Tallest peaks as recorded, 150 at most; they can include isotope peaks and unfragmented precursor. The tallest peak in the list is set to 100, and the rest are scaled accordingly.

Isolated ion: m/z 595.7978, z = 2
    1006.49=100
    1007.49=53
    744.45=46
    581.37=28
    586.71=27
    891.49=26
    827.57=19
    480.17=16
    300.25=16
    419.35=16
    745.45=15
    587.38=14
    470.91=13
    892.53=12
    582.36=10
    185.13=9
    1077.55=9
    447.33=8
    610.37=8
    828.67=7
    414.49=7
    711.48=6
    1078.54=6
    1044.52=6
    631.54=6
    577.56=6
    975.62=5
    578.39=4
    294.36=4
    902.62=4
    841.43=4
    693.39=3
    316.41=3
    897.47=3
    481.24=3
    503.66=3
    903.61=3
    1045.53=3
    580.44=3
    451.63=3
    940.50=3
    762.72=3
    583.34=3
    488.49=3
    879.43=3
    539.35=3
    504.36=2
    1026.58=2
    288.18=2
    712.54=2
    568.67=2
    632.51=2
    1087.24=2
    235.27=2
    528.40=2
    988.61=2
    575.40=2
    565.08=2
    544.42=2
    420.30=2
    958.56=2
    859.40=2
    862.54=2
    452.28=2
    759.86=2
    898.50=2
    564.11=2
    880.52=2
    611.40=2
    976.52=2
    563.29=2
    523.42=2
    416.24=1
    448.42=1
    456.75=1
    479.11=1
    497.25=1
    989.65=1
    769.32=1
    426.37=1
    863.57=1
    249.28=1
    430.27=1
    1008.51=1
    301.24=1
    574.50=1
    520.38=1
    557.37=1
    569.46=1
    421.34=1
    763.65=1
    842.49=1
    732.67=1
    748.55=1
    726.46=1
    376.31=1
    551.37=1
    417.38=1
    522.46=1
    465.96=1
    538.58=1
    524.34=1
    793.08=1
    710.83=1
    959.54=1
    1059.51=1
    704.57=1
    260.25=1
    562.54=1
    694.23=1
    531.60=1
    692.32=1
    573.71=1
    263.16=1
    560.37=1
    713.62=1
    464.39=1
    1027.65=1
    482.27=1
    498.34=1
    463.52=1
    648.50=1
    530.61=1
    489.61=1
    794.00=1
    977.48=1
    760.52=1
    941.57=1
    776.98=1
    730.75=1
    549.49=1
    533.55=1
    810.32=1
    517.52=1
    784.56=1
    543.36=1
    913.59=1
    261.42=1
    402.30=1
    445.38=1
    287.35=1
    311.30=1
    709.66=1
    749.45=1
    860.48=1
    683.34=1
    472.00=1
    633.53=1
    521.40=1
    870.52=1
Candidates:
1) LADFYTWFK, 99%
Modified residues: none; Intensity explained: 66%; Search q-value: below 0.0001; Source protein: Uncharacterized protein (A0A8W8ISU9); Location: 96-104
Peak identities: y2 = 294.36, y3 = 480.17, y4 = 581.37, y5 = 744.45, y6 = 891.49, y7 = 1006.49, y8 = 1077.55, y8^2 = 539.35, b2 = 185.13, b3 = 300.25, b4 = 447.33, b5 = 610.37, b6 = 711.48, b7 = 897.47, b8 = 1044.52, b6-H2O = 693.39, b7-H2O = 879.43, b8-H2O = 1026.58, a4 = 419.35, precursor-H2O^2 = 586.71, b4 isotope = 448.42, y3 isotope = 481.24, y4 isotope = 582.36, b5 isotope = 611.40, b6-H2O isotope = 694.23, b6 isotope = 712.54, y5 isotope = 745.45, b7-H2O isotope = 880.52, y6 isotope = 892.53, b7 isotope = 898.50, y7 isotope = 1007.49, b8-H2O isotope = 1027.65, b8 isotope = 1045.53, y8 isotope = 1078.54

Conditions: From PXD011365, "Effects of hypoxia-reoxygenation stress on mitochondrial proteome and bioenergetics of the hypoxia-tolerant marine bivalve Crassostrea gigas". The specimen is from Magallana gigas. Sample conditions: material: gill mitochondria; extract: phosphoprotein-enriched mitochondrial proteins. Proteolysis was carried out with trypsin. MS2 resolution: low (0.5 m/z tolerance).